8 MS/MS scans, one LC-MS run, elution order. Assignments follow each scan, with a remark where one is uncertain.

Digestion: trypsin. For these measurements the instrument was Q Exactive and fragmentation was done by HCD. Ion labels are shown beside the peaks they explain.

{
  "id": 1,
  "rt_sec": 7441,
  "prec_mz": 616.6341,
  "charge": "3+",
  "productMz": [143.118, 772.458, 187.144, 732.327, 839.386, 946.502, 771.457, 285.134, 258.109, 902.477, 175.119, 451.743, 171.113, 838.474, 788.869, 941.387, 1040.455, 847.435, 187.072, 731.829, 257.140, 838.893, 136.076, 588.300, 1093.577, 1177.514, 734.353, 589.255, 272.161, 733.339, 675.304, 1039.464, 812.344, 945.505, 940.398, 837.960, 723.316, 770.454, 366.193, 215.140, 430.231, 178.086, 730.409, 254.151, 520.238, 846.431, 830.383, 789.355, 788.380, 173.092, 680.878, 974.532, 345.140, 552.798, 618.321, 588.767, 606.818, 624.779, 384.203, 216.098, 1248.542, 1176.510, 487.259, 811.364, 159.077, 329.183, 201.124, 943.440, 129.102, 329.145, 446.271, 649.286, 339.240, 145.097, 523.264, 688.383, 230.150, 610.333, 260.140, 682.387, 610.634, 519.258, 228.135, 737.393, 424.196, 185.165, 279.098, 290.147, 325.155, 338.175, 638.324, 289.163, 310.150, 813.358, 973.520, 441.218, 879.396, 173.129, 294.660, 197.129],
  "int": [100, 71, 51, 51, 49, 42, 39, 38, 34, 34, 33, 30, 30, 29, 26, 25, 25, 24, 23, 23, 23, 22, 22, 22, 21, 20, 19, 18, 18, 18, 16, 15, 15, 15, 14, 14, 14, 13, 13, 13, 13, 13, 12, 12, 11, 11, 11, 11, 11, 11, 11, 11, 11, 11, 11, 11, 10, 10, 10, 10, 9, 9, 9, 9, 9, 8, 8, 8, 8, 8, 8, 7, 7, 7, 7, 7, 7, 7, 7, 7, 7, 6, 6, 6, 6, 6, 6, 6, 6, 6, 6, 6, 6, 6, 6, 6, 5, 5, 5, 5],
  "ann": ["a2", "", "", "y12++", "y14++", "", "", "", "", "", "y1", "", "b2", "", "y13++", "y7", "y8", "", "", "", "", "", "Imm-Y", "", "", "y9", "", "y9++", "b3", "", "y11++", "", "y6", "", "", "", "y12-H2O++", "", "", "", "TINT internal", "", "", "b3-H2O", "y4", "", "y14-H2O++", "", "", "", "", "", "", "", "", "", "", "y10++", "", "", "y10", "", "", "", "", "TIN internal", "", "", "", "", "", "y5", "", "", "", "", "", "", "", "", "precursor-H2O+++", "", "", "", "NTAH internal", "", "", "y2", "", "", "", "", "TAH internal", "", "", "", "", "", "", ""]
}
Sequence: GITINTAHVEYETEN[Deamidated]R - 0.95
Precursor mass error: +5.8 ppm | Share of listed intensity explained: 35% | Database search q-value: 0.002

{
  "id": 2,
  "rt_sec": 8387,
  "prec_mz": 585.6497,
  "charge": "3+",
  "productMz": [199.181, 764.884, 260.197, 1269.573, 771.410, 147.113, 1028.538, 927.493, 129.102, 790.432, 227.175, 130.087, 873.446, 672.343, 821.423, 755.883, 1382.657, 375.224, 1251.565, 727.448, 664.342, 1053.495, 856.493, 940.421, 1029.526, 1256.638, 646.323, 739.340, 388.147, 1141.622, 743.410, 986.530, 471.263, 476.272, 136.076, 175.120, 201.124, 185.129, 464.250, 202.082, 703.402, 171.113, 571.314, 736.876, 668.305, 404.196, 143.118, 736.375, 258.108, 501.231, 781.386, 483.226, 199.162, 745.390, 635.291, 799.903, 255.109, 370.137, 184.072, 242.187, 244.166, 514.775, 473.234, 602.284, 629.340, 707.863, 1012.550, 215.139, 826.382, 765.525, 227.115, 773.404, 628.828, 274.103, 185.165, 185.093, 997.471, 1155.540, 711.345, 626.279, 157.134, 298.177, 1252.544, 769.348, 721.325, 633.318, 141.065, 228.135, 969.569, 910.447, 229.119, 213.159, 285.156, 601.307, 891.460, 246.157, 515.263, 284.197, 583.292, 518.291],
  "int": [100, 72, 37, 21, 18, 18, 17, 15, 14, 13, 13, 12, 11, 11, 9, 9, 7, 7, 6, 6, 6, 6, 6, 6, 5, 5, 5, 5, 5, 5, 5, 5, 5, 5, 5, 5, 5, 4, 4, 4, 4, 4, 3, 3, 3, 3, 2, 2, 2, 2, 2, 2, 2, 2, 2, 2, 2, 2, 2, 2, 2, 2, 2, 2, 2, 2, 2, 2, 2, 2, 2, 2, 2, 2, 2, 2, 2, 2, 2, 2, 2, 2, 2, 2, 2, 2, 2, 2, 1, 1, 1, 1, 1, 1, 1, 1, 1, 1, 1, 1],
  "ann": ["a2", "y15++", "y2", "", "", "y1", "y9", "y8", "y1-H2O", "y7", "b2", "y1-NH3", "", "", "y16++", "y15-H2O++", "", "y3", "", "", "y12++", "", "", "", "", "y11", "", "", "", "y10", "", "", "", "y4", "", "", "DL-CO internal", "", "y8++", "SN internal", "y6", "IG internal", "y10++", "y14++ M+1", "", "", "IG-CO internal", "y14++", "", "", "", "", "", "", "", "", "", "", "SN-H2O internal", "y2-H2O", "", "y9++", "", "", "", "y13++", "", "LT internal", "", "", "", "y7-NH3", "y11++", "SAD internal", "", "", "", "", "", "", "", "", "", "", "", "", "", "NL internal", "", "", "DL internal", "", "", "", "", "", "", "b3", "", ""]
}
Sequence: LIGGSADLTHSNLTDIK - 0.99
Precursor mass error: +3.6 ppm | Share of listed intensity explained: 64% | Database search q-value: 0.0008

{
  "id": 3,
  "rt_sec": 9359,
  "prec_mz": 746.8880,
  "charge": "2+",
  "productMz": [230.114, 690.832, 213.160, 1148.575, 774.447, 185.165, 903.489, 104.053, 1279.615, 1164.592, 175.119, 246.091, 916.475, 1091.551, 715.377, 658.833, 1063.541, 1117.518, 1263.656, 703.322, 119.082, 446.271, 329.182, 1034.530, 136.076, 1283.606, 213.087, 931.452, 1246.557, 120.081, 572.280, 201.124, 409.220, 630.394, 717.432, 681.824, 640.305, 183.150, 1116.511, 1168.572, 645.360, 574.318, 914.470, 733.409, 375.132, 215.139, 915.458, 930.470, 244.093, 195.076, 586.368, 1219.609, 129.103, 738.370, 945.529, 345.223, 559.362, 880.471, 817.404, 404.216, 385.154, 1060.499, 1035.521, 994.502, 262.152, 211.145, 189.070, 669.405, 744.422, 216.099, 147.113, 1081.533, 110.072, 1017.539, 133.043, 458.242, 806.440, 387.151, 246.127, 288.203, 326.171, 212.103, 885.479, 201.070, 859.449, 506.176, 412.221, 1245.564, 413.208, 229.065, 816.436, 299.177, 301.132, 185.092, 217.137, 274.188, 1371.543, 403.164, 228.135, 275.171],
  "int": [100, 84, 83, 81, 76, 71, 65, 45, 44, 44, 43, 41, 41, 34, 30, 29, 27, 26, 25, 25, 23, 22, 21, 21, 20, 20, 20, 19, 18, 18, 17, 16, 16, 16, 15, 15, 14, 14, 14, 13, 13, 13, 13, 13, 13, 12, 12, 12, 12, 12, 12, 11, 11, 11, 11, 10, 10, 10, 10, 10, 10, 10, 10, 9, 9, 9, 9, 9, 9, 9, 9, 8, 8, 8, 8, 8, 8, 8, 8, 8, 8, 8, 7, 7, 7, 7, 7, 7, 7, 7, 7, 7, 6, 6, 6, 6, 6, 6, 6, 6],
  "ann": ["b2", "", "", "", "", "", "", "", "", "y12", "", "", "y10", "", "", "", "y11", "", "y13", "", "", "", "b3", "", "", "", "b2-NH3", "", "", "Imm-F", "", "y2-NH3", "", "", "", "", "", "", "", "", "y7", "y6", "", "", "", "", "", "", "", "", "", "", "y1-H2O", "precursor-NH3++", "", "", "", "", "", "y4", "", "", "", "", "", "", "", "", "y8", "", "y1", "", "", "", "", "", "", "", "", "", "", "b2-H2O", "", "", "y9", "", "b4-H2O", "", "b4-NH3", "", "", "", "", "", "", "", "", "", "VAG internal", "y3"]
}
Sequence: TQVTFGDVAGIEGAK - 0.99
Precursor mass error: +3.0 ppm | Share of listed intensity explained: 22% | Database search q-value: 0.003

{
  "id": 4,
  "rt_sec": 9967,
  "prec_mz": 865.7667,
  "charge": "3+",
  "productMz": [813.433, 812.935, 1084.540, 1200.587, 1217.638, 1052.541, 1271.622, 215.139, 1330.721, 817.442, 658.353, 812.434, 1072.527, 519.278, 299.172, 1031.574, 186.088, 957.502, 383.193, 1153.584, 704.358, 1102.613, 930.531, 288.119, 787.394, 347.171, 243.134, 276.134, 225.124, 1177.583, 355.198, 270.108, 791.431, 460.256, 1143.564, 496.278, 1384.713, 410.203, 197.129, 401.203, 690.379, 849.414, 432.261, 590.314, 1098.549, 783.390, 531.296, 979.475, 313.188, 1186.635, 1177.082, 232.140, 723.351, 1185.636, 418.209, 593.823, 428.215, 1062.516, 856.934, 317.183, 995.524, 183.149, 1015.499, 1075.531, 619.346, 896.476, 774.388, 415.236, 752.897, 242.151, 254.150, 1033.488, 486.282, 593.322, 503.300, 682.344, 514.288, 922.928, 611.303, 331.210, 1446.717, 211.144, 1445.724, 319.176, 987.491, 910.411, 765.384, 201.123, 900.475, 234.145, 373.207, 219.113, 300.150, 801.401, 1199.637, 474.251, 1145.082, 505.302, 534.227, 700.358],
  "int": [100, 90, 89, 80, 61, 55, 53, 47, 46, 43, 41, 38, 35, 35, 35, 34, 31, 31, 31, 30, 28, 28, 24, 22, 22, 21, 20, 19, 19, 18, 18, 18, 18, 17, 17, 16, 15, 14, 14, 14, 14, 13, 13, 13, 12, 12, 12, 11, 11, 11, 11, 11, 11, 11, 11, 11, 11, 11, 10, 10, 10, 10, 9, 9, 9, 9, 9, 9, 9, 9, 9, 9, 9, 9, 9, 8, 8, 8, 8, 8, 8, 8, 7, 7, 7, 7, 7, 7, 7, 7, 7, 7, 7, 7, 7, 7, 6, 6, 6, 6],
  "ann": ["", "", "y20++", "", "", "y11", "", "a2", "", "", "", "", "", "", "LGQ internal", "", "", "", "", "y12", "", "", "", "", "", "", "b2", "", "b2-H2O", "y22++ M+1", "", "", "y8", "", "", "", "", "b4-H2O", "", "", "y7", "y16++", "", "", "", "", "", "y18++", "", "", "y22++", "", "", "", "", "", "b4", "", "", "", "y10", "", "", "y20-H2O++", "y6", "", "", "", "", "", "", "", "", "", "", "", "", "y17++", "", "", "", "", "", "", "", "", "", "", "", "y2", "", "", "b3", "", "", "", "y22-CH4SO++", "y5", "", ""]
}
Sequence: ELGQPIIM[Oxidation]H[Oxidation]DYITGGFTANTGLSK - 0.65

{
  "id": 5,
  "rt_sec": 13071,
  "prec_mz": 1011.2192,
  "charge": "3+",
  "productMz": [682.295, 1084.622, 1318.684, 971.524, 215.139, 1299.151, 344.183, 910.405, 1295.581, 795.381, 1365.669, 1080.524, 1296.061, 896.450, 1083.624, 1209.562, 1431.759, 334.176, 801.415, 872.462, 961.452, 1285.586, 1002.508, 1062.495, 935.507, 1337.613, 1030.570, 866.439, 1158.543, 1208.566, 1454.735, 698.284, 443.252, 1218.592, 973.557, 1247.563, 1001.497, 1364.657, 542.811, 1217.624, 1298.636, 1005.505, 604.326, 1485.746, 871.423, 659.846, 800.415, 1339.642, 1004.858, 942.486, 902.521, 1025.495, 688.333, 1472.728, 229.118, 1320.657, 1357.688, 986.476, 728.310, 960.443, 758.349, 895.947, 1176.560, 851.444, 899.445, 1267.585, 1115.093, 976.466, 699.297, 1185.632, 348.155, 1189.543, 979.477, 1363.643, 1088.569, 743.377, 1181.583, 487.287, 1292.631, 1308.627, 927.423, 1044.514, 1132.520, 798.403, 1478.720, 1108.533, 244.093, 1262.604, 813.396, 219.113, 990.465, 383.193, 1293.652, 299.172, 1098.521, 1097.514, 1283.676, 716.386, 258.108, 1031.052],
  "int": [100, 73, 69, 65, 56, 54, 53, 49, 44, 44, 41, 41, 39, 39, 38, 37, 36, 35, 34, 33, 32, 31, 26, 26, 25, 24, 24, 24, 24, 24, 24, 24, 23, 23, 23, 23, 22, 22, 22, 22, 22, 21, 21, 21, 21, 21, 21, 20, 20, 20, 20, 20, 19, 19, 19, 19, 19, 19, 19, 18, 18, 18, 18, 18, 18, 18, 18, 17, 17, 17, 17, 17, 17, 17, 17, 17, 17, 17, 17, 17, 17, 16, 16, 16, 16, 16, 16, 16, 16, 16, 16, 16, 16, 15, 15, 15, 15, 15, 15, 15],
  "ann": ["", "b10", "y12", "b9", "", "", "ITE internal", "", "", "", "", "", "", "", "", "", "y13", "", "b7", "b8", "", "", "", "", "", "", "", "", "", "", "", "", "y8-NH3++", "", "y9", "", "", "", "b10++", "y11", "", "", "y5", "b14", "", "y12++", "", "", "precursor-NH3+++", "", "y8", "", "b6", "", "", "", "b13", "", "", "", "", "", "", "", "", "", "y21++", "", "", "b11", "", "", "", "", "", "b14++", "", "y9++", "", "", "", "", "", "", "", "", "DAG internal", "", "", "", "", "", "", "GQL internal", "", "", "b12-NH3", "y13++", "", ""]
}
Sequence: KAMLEDIAVLTN[Deamidated]GQLITEDAGLKLENTK picked at isotope +2 - 0.80; KAMLEDIAVLTNGQLITEDAGLKLENTK picked at isotope +3 - 0.05
Deamidation and a 13C precursor both add about 1 Da.

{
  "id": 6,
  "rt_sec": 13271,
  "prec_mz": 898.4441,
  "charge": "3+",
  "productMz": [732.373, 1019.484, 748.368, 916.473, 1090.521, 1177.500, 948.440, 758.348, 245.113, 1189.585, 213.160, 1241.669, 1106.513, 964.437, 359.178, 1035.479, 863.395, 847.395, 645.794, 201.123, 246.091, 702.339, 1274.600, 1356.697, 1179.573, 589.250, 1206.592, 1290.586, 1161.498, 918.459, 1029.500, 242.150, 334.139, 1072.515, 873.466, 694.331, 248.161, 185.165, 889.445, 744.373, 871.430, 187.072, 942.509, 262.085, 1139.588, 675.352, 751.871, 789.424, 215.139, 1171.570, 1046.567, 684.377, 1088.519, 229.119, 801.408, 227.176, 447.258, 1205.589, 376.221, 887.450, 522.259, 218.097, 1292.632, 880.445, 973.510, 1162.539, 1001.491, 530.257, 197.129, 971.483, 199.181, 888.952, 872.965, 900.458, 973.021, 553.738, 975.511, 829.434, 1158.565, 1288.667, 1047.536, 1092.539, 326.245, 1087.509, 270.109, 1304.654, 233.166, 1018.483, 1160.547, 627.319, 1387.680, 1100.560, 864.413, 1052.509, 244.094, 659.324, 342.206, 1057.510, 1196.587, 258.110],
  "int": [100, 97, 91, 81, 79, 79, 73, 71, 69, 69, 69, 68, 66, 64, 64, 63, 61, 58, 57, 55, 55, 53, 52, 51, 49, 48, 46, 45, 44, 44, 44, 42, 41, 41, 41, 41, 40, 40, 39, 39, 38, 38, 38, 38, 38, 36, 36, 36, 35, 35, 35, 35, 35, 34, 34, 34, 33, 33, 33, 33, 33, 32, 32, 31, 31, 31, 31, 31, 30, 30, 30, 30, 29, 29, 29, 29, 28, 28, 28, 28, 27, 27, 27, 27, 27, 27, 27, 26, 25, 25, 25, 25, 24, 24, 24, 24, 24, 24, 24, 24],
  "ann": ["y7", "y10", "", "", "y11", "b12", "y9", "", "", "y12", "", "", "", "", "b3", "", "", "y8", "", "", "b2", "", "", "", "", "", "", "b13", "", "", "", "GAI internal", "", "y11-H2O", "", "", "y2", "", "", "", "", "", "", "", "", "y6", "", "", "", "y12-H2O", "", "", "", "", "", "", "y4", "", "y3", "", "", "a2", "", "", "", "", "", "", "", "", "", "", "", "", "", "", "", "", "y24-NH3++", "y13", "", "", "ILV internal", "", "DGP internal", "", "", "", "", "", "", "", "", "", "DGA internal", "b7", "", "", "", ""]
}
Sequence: NMITGAAQM[Oxidation]DGAILVVAATDGPMAQTK picked at isotope +2 - 0.99
Share of listed intensity explained: 28%

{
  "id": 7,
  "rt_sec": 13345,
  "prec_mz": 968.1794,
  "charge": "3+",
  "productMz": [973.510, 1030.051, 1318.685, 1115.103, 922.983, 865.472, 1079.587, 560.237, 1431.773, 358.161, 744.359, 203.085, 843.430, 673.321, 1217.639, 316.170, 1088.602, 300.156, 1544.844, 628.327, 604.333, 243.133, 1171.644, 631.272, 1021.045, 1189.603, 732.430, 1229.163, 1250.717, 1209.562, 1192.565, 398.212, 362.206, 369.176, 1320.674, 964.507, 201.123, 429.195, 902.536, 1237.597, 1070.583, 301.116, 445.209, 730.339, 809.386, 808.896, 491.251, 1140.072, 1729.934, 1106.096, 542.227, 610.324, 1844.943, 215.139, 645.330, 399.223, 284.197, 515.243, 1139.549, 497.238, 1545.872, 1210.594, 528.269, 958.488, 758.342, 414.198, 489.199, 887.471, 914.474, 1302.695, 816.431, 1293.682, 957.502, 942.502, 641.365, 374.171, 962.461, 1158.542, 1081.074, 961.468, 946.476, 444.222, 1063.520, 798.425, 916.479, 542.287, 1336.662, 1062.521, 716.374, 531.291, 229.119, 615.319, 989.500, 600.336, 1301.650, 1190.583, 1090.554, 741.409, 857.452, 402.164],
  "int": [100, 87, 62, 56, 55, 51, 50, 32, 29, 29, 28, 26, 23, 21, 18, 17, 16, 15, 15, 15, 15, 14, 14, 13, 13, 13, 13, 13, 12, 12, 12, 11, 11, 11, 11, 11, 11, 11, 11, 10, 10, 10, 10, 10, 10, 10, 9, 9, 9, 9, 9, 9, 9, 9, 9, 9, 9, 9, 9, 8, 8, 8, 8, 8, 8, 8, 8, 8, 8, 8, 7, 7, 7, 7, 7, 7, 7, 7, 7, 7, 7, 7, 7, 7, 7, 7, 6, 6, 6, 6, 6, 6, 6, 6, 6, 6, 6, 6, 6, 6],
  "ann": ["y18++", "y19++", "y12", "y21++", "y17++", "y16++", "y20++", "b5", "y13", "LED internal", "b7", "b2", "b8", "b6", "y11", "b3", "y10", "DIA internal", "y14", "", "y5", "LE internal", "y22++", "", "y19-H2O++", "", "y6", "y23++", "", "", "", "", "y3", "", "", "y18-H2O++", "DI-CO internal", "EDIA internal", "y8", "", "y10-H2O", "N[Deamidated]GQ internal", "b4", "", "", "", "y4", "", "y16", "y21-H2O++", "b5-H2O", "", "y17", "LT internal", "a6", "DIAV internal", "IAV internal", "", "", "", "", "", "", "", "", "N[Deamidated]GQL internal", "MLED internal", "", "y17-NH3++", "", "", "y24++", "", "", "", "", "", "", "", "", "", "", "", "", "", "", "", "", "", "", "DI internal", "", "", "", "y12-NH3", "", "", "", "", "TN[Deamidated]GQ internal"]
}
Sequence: AMLEDIAVLTN[Deamidated]GQLITEDAGLKLENTK picked at isotope +1 - 0.90
Share of listed intensity explained: 71%

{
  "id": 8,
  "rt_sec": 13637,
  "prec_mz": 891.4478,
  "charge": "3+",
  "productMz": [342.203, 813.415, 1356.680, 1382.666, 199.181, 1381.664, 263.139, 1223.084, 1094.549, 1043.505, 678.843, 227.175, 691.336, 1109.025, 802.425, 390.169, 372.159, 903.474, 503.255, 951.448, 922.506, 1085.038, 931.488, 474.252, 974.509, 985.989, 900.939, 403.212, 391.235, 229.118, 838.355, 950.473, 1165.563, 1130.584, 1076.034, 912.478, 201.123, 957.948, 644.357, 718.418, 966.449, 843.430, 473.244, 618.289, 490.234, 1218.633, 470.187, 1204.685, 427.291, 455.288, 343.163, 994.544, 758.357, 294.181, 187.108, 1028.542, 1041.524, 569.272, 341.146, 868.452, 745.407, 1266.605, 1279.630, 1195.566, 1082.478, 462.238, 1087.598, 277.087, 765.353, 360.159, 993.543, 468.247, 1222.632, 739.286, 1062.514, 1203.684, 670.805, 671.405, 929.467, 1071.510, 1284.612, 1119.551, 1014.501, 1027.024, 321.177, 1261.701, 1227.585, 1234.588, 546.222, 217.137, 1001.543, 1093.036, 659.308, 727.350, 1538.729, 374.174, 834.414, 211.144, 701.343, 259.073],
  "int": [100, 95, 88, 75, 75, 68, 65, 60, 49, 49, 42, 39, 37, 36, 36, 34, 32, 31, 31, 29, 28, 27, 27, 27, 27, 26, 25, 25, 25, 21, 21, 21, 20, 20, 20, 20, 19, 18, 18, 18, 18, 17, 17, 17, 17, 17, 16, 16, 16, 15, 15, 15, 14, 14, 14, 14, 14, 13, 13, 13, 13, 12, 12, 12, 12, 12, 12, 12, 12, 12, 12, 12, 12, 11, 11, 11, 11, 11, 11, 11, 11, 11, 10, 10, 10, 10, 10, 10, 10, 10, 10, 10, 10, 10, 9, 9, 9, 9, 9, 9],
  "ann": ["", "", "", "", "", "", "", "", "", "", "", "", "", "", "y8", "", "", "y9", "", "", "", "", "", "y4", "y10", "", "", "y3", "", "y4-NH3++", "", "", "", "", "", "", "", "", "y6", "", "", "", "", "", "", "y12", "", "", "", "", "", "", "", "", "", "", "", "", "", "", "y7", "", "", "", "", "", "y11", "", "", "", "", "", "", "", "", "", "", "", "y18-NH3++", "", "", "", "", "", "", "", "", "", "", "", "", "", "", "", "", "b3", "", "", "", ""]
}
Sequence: EMLLPPDEDAN[Deamidated]IIMLATGTGIAPMR picked at isotope +2 - 0.85; EMLLPPDEDANIIMLATGTGIAPMR picked at isotope +3 - 0.05
Deamidation and a 13C precursor both add about 1 Da.
Share of listed intensity explained: 11%